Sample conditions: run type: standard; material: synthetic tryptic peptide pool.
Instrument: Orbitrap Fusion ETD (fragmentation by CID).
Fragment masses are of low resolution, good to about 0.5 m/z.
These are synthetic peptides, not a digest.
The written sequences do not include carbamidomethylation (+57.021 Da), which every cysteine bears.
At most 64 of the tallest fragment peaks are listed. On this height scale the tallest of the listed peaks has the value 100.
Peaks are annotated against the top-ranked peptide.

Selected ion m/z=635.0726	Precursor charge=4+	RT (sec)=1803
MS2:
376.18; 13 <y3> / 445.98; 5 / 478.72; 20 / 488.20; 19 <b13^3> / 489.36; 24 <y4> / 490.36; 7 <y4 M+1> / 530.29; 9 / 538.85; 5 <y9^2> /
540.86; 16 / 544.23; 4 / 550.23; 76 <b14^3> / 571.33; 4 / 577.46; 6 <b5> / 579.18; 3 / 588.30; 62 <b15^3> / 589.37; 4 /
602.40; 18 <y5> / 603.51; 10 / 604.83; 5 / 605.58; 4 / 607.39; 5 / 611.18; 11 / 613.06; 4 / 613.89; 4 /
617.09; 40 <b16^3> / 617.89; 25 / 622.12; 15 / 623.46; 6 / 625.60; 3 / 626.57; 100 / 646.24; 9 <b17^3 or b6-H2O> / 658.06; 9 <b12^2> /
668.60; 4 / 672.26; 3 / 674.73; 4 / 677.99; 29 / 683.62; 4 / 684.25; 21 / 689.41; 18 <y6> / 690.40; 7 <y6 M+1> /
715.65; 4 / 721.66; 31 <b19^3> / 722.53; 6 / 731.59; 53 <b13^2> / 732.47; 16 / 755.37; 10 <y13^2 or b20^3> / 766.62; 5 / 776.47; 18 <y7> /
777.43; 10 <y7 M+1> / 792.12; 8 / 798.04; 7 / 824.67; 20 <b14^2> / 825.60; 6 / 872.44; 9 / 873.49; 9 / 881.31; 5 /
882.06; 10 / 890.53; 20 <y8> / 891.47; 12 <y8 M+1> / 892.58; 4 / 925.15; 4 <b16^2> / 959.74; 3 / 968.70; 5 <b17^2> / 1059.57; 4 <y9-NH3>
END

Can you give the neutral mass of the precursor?
2536.261 Da, i.e. (m/z − 1.00728) × 4.

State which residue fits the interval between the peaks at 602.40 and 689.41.
The residue mass of serine (S) is 87.03, which matches the gap of 87.01.

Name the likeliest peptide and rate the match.
PKTHISNNHGNNFWNSSLLTQK (very strong, 99%)

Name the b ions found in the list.
b5, b12, b13, b14, b15, b16, b17 and b19.

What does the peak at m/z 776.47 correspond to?
m/z 776.47 is labelled y7, which refers to the last 7 residues (SSLLTQK), charge 1+.

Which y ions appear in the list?
y3, y4, y5, y6, y7, y8 and y9.